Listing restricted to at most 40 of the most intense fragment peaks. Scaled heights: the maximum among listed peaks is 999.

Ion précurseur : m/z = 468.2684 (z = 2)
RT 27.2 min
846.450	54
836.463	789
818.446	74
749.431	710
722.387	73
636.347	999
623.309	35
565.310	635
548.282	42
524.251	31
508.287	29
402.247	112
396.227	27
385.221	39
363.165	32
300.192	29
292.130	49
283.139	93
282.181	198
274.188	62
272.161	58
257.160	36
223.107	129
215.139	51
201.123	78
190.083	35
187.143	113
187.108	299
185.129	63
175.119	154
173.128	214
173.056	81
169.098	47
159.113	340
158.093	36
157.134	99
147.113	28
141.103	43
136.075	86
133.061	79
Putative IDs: {"VSLAYQVR": 0.99}
Modified residues: none | Calculated mass: 934.5236 Da | Explained intensity: 85% | Bonds covered: 7 of 7 | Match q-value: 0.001 | Protein: FKBP-type peptidyl-prolyl cis-trans isomerase SlyD (slyD, P0A9L1) | Termini: one end was not made by the enzyme | Residues the ladder does not order: none
Fragment ions: 136.08 -> imm. Y, 157.13 -> LA-CO internal, 158.09 -> y1-NH3+, 159.11 -> a2+, 169.10 -> b2-H2O+, 173.13 -> SL-CO internal, 175.12 -> y1+, 185.13 -> LA internal, 187.11 -> b2+, 201.12 -> SL internal, 257.16 -> y2-NH3+, 272.16 -> SLA internal, 274.19 -> y2+, 282.18 -> b3-H2O+, 292.13 -> YQ internal, 300.19 -> b3+, 363.17 -> AYQ internal, 385.22 -> y3-NH3+, 402.25 -> y3+, 548.28 -> y4-NH3+, 565.31 -> y4+, 636.35 -> y5+, 749.43 -> y6+, 818.45 -> y7-H2O+, 836.46 -> y7+

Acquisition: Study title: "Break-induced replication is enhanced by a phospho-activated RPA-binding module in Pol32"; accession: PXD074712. Species in the dataset: Escherichia coli and Saccharomyces cerevisiae. Recorded for this sample: material: recombinant Trx-Pol32 RBM (aa 248-264) fusion protein expressed in E. coli; treatment: in vitro kinase reaction with TAP-tagged Rim11. Protease for the digest: trypsin. Instrument: Orbitrap Exploris 480; fragmentation: HCD.